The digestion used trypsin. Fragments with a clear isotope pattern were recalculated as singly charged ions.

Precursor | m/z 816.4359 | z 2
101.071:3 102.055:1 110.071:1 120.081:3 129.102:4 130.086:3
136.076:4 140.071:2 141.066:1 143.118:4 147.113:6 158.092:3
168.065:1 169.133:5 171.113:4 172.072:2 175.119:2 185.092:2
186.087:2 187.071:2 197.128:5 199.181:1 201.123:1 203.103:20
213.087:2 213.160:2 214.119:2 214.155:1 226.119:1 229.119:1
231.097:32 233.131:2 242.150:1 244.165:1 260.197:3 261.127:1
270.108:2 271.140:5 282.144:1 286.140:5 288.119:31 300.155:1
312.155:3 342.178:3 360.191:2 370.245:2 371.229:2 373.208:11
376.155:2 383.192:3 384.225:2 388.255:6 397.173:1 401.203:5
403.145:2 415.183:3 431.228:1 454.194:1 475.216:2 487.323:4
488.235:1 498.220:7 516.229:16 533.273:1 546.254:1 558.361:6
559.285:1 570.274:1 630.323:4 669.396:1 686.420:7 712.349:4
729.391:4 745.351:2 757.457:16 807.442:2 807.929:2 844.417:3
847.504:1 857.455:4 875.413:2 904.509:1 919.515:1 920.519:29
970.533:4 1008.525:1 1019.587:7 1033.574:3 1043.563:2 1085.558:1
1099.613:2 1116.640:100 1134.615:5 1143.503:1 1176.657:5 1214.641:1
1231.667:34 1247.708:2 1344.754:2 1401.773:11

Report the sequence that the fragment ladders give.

The neutral mass of the precursor (m/z 816.4359, 2+) is 1630.857 Da.

Reading the y ions from the C-terminus, with water plus a proton (19.018) as the start:
y1 147.113: +128.095 = K
y2 260.197: +113.084 = L/I
y3 388.255: +128.058 = Q
y4 487.323: +99.068 = V
y5 558.361: +71.038 = A
y6 686.420: +128.059 = Q
y7 757.457: +71.037 = A
y8 920.519: +163.062 = Y
y9 1019.587: +99.068 = V
y10 1116.640: +97.053 = P
y11 1231.667: +115.027 = D
y12 1344.754: +113.087 = L/I
y13 1401.773: +57.019 = G
From the last y ion to the whole peptide (MH+): 230.09 = tentatively E + T, or M + V, order unknown

Series: b; read from: N-terminus; start: a proton (1.007):
b2 231.097: +230.090 = tentatively E + T, or M + V, order unknown
b3 288.119: +57.022 = G
b4 401.203: +113.084 = L/I
b5 516.229: +115.026 = D
b7 712.349: +196.120 = tentatively P + V, order unknown
b8 875.413: +163.064 = Y

These steps get as far as [gap 230.090]GLDPVYAQAVQLK, leaving the gaps open. Leu and Ile weigh the same, so both are written L.

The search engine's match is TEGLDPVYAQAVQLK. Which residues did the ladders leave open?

230.090: TE, 230.090 by calculation
Calculated mass 1630.857 Da; observed 1630.857 Da.

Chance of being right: 0.99
Assignments: 147.11 (y(1)); 260.20 (y(2)); 388.26 (y(3)); 487.32 (y(4)); 558.36 (y(5)); 686.42 (y(6)); 757.46 (y(7)); 920.52 (y(8)); 1019.59 (y(9)); 1116.64 (y(10)); 1231.67 (y(11)); 1344.75 (y(12)); 1401.77 (y(13)); 231.10 (b(2)); 288.12 (b(3)); 401.20 (b(4)); 516.23 (b(5)); 712.35 (b(7)); 875.41 (b(8)); 129.10 (y(1)-18); 130.09 (y(1)-17); 370.25 (y(3)-18); 371.23 (y(3)-17); 669.40 (y(6)-17); 1099.61 (y(10)-17); 1214.64 (y(11)-17); 213.09 (b(2)-18); 270.11 (b(3)-18); 383.19 (b(4)-18); 498.22 (b(5)-18); 203.10 (a(2)); 373.21 (a(4)); 488.24 (a(5)); 807.93 (prec-17^2); 143.12 (int GL-28); 169.13 (int PV-28); 171.11 (int GL); 187.07 (int EG); 197.13 (int PV); 201.12 (int LD-28); 214.16 (int QL-28); 229.12 (int LD); 242.15 (int QL); 271.14 (int AQA); 282.14 (int EGL-18); 286.14 (int GLD); 300.16 (int EGL); 312.16 (int DPV); 360.19 (int PVY); 415.18 (int EGLD); 431.23 (int PVYA); 475.22 (int DPVY); 559.29 (int PVYAQ); 630.32 (int PVYAQA); 101.07 (immonium Q); 102.06 (immonium E); 136.08 (immonium Y)